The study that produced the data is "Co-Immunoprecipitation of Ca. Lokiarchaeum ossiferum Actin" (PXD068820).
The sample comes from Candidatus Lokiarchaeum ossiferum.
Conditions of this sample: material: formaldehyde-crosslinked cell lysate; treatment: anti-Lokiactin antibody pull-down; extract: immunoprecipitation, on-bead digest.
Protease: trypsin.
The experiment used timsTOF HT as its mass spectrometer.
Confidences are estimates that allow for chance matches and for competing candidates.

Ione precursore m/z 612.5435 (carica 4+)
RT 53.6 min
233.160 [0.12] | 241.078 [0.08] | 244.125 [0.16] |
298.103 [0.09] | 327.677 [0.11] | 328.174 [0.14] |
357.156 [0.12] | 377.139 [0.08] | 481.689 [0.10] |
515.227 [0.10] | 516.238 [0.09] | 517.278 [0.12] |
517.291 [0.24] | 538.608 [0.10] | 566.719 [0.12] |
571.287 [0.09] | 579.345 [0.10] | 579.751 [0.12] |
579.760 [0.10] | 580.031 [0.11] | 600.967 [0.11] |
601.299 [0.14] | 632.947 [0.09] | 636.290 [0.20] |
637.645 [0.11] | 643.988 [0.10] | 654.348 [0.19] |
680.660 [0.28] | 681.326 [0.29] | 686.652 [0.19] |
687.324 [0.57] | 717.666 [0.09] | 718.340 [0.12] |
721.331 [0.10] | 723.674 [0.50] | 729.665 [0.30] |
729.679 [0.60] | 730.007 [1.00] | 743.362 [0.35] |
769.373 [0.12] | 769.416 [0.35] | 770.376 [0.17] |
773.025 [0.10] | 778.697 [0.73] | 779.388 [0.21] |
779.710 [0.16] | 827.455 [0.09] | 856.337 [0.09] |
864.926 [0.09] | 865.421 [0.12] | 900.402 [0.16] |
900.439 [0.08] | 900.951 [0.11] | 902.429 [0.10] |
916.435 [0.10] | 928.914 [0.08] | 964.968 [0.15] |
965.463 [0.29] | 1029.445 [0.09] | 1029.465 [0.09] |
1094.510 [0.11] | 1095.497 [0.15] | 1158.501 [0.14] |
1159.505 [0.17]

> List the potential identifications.
LFEEEADKITIEEMDHWGVR
P(correct): 99%

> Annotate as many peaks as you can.
730.007 y18^3 isotope; 778.697 y19^3; 729.679 y18^3; 743.362 y12^2; 965.463 y16^2 isotope; 517.291 y4; 636.290 y10^2; 686.652 y17^3; 654.348 y5; 1159.505 y9 isotope; 900.402 y7; 964.968 y16^2; 1158.501 y9; 865.421 y14^2 isotope; 769.373 y6; 579.751 y9^2; 327.677 y5^2; 538.608 y13^3; 515.227 y8^2; 1029.465 y8; 864.926 y14^2; 900.439 y15^2

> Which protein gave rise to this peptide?
3-ketoacyl-CoA thiolase (NEF87_001314, A0ABY6HRC0), residues 179 to 198.

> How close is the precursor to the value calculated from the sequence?
Theory gives m/z 612.5441; the error is then -1.1 ppm.

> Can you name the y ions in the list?
y4, y5, y6, y7, y8, y9, y10, y12, y13, y14, y15, y16, y17, y18 and y19.